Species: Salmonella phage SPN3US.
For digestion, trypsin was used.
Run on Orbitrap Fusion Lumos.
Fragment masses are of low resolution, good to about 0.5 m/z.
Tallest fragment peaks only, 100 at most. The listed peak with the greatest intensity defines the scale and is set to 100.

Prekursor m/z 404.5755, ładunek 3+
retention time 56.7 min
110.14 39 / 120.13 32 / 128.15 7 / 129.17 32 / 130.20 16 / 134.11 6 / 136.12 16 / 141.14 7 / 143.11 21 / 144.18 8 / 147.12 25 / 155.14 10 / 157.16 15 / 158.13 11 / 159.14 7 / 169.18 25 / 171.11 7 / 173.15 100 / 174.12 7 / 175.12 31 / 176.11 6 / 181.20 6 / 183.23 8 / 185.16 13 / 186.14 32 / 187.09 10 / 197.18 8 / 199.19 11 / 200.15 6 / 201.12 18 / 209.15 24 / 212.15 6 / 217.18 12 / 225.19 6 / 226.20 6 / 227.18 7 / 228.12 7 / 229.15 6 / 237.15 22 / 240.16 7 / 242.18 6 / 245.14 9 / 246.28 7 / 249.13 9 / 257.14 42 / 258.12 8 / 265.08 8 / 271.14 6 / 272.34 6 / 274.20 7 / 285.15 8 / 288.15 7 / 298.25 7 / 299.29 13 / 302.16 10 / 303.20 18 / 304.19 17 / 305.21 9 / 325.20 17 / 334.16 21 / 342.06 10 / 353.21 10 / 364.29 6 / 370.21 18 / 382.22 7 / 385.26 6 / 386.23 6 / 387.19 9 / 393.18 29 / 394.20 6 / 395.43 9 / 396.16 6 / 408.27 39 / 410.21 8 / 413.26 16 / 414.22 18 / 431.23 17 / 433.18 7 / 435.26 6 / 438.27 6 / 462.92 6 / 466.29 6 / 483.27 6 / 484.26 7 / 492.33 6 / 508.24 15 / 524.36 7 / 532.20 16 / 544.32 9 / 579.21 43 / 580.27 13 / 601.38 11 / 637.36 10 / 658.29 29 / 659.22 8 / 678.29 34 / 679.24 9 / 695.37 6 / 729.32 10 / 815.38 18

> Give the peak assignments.
147.12 is y1 +K, 303.20 is y3 +GV, 431.23 is y4 +Q, 544.32 is y5 +L, 601.38 is y6 +G, 186.14 is b2 +AN, 257.14 is b3 +A, 370.21 is b4 +L, 483.27 is b5 +L, 285.15 is y3-H2O, 414.22 is y4-NH3, 353.21 is b4-NH3, 466.29 is b5-NH3, 129.17 is y1-H2O or b3^2

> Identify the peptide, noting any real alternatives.
  ANALLAGGLQGVK [99%]

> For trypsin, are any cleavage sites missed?
There are none.